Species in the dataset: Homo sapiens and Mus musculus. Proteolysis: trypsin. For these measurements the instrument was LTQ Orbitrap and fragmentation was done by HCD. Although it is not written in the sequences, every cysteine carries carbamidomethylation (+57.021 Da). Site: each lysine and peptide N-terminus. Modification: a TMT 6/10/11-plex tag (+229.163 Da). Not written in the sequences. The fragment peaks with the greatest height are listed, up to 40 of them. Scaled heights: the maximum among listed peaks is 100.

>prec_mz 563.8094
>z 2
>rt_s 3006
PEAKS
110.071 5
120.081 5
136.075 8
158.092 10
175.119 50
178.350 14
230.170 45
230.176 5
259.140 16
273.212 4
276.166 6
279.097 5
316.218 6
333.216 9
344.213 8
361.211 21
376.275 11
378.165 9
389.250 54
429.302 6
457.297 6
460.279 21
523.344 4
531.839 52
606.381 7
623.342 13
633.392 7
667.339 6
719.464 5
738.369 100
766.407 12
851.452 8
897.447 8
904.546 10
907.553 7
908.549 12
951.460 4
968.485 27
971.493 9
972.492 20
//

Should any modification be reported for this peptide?
No, nothing to report.

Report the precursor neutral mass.
1125.604 Da; that is (m/z − 1.00728) times 2.

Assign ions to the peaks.
  175.119 y1 +R
  276.166 y2 +T
  389.250 y3 +I
  667.339 y5 +YD
  766.407 y6 +V
  361.211 b1 +M
  460.279 b2 +V
  623.342 b3 +Y
  738.369 b4 +D
  851.452 b5 +I
  158.092 y1-NH3
  259.140 y2-NH3
  333.216 a1
  279.097 internal YD
  378.165 internal VYD
  136.075 immonium Y
  230.170 whole tag

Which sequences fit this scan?
MVYDITR 99%

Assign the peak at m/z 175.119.
m/z 175.119 is identified as y1, representing the last residue (R), charge 1+.

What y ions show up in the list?
y1, y2, y3, y5 and y6.

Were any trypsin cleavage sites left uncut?
None.

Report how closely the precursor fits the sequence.
Calculated m/z: 563.8100; error: -1.1 ppm.